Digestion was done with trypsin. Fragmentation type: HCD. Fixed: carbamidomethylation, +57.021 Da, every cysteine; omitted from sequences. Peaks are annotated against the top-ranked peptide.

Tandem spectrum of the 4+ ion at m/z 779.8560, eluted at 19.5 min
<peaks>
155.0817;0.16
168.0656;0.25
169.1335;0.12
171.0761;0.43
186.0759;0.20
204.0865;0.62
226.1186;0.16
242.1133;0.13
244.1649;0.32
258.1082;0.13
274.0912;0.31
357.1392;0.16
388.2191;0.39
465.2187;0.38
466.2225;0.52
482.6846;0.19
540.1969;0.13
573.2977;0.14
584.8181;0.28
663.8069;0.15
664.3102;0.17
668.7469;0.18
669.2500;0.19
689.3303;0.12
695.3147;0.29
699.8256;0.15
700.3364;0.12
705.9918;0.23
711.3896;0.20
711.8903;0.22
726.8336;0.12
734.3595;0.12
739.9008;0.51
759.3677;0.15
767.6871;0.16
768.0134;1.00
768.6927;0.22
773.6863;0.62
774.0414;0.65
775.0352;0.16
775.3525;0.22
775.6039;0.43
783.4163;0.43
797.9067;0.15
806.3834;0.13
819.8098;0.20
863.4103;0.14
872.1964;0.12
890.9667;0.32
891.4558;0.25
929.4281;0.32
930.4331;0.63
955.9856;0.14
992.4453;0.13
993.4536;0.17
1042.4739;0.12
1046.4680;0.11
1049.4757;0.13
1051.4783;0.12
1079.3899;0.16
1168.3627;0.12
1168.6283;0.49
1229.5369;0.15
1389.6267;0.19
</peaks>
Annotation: internal SGP at 242.1133, y2 at 244.1649, b8++ at 482.6846, b9++ at 540.1969, y11++ at 584.8181, b11++ at 668.7469, b11++ 13C at 669.2500, y14++ at 711.3896, y14++ 13C at 711.8903, y15++ at 739.9008, p-H2O++++ at 775.3525, p-NH3++++ at 775.6039, y16++ at 783.4163, b14++ at 819.8098, y18++ at 890.9667, b9 at 1079.3899, y11 at 1168.6283
Candidate: REEM[Oxidation]GCNADQESQSGPGVPQTQGGEVKPK, probability 0.90
Modified residues: oxidation on M4
Calculated mass: 3115.3935 Da
Share of listed intensity explained: 29%
Backbone bonds with an ion: 8 of 28
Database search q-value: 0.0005
Stretches of unproven order: R1-A8, Q10-E11, S12-Q13, P16-V18, P19-K27, P28-K29